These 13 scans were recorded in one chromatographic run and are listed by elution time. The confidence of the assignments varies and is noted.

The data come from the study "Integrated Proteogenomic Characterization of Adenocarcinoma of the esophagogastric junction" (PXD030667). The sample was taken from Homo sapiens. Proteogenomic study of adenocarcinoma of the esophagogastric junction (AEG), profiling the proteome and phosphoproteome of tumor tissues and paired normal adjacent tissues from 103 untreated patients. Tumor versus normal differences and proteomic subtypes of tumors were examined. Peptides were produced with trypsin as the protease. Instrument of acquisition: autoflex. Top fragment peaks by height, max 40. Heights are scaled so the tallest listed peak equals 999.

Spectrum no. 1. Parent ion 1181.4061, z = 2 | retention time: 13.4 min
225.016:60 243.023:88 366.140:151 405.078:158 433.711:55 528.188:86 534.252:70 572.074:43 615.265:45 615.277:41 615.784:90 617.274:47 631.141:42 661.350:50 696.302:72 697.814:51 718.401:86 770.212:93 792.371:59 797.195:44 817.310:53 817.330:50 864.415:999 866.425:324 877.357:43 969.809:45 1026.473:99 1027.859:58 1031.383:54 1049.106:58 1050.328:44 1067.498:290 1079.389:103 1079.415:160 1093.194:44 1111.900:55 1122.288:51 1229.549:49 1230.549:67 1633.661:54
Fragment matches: -
Potential peptides: none found
Precursor neutral mass: 2360.798 Da

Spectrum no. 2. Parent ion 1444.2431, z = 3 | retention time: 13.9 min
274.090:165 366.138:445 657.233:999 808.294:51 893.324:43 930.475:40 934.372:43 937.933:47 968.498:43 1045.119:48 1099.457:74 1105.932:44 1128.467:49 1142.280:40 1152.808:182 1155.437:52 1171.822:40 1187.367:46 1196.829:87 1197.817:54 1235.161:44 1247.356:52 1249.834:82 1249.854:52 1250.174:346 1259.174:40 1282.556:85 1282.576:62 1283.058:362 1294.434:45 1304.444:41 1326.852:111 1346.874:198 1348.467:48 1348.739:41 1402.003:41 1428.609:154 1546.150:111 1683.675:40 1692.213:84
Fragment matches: -
Potential peptides: not identified
Precursor neutral mass: 4329.707 Da

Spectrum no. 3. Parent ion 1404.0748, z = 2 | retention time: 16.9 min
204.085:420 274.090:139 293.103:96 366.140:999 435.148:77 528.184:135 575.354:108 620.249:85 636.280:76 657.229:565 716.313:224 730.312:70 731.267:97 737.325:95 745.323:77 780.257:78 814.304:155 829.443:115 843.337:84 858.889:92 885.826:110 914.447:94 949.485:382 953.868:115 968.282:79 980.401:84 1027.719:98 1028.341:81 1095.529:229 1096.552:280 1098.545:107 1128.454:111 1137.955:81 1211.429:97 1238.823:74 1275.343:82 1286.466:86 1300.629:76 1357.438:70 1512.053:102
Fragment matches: -
Potential peptides: none found
Precursor neutral mass: 2806.135 Da

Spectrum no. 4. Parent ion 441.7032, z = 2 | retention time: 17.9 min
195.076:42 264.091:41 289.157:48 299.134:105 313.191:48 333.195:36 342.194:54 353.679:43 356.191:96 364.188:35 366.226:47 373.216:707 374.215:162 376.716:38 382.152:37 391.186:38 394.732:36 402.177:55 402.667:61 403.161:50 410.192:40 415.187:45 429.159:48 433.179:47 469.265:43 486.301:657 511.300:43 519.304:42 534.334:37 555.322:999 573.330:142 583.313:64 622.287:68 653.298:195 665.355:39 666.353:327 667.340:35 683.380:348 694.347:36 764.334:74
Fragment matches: 373.216 -> y3 +PTR, 486.301 -> y4 +L, 653.298 -> y5 +S[Phospho], 391.186 -> y6++ +Q, 356.191 -> y3-NH3, 555.322 -> y5-H3PO4, 683.380 -> y6-H3PO4, 764.334 -> y6-NH3, 342.194 -> y6-H3PO4++, 299.134 -> b3-H3PO4
Potential peptides:
- TQS[Phospho]LPTR (55%)
Precursor neutral mass: 881.392 Da

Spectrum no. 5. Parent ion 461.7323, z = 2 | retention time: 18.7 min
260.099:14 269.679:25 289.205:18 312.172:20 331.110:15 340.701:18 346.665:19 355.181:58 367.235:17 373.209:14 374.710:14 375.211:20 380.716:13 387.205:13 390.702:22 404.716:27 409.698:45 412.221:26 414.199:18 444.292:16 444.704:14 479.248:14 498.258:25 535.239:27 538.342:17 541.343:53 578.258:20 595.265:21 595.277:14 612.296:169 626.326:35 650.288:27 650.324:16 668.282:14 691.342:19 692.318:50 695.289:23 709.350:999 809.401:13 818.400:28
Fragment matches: 312.172 -> y2 +HR, 498.258 -> y3 +W, 612.296 -> y4 +N, 709.350 -> y5 +P, 355.181 -> y5++, 404.716 -> y6++ +V, 595.277 -> y4-NH3, 692.318 -> y5-NH3, 346.665 -> y5-NH3++, 535.239 -> internal PNWH
Potential peptides:
- NVPNWHR (95%)
Modifications: none | Molecular formula: C41H59N15O10 | Calculated mass: 921.4569 Da | Error: -7.5 ppm | Cleavages seen: 5 of 6 | Species: Homo sapiens | Precursor neutral mass: 921.450 Da

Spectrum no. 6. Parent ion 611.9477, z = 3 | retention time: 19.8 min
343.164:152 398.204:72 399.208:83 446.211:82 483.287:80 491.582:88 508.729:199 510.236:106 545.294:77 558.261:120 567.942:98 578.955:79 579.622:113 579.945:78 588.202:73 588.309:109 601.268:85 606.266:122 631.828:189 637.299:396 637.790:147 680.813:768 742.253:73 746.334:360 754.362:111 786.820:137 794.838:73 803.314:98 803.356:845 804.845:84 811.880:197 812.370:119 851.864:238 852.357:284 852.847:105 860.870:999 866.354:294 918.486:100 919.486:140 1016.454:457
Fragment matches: -
Potential peptides: not identified
Precursor neutral mass: 1832.821 Da

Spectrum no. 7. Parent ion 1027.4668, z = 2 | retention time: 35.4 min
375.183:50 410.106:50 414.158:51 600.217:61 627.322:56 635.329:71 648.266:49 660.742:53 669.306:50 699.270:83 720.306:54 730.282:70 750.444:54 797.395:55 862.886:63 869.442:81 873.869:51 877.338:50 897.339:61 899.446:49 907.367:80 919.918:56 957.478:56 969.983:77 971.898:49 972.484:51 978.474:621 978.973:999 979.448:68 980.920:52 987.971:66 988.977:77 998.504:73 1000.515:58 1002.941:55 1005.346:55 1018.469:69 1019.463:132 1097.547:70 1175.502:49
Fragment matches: 869.442 -> y8, 998.504 -> y9 +E, 1097.547 -> y10 +V, 600.217 -> b4, 978.474 -> precursor-H3PO4++, 1018.469 -> precursor-H2O++, 978.973 -> precursor-H3PO4++ iso1
Potential peptides:
- RS[Phospho]FEVEEVETPNSTPPR (60%)
Precursor neutral mass: 2052.919 Da

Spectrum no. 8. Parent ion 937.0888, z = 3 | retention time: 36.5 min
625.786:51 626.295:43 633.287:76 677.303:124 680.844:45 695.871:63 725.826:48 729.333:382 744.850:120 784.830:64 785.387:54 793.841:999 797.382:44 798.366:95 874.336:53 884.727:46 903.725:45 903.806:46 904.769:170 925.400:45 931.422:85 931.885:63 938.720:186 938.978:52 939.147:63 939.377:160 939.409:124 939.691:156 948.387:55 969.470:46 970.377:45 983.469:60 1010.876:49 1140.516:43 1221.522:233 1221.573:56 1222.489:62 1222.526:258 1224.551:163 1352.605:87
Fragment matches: -
Potential peptides: no peptide assigned
Precursor neutral mass: 2808.245 Da

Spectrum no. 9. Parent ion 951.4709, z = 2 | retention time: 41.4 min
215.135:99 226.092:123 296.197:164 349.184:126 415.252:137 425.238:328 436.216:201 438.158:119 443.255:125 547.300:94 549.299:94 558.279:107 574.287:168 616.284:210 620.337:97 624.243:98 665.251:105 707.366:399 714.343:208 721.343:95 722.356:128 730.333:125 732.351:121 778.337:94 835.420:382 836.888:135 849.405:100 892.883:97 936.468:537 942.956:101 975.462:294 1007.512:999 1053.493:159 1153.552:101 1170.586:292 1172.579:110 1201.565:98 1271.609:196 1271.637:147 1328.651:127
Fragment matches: 349.184 -> y3 +SSR, 436.216 -> y4 +S, 549.299 -> y5 +L, 620.337 -> y6 +A, 707.366 -> y7 +S, 835.420 -> y8 +Q, 936.468 -> y9 +T, 1007.512 -> y10 +A, 1170.586 -> y11 +Y, 1271.609 -> y12 +T, 1328.651 -> y13 +G, 730.333 -> y14++ +M, 443.255 -> b4, 574.287 -> b5 +M, 732.351 -> b7 +GT, 1153.552 -> y11-NH3, 721.343 -> y14-H2O++, 836.888 -> y16-NH3++, 296.197 -> b3-H2O, 425.238 -> b4-H2O, 714.343 -> b7-H2O, 415.252 -> a4, 942.956 -> precursor-NH3++
Potential peptides:
- LVTEMGTYATQSALSSSR (90%)
Modifications: none | Molecular formula: C79H132N22O30S | Calculated mass: 1900.9200 Da | Error: +3.8 ppm | Cleavages seen: 12 of 17 | Precursor neutral mass: 1900.927 Da

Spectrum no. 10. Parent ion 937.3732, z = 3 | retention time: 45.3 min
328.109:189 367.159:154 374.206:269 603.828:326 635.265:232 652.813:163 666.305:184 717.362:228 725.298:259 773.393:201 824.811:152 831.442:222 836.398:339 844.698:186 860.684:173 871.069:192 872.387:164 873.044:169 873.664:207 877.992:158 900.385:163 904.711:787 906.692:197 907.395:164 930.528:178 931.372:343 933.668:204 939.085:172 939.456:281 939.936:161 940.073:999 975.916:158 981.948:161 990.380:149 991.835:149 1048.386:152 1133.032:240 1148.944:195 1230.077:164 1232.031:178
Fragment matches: -
Potential peptides: not identified
Precursor neutral mass: 2809.098 Da

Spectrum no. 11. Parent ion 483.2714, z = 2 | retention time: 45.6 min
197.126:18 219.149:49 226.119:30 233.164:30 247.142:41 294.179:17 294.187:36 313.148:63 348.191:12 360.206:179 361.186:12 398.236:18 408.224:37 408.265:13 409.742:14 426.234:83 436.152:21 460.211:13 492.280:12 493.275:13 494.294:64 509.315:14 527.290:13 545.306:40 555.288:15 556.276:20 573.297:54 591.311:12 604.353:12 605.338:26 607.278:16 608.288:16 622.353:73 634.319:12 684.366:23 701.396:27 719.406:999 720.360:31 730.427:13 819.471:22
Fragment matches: 294.179 -> y2 +FK, 494.294 -> y4 +SL, 622.353 -> y5 +Q, 719.406 -> y6 +P, 360.206 -> y6++, 409.742 -> y7++ +V, 247.142 -> b2 +FV, 701.396 -> y6-H2O, 219.149 -> a2, 197.126 -> internal VP, 226.119 -> internal PQ, 313.148 -> internal PQS, 348.191 -> internal SLF, 426.234 -> internal PQSL, 573.297 -> internal PQSLF
Potential peptides:
- FVPQSLFK (95%)
Modifications: none | Molecular formula: C48H72N10O11 | Calculated mass: 964.5382 Da | Error: -10.3 ppm | Cleavages seen: 5 of 7 | Species: Homo sapiens | Precursor neutral mass: 964.528 Da

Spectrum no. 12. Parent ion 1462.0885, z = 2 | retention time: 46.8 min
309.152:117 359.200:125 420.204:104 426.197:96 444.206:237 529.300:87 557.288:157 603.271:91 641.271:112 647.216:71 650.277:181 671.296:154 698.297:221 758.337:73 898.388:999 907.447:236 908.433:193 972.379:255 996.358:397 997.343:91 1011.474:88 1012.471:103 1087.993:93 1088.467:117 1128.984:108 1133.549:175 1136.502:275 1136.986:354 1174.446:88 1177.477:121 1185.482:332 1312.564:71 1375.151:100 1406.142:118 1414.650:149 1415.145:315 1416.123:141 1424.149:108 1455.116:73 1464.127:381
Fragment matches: -
Potential peptides: unidentified
Precursor neutral mass: 2922.162 Da

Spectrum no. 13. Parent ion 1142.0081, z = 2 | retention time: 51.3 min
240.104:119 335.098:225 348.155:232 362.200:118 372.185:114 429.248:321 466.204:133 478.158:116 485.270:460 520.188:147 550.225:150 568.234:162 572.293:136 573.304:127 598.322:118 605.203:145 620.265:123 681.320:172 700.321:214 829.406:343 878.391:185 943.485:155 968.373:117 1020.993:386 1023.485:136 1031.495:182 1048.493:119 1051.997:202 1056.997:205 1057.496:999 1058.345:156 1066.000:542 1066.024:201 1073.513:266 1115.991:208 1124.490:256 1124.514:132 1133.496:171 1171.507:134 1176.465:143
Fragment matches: -
Potential peptides: unknown
Precursor neutral mass: 2282.002 Da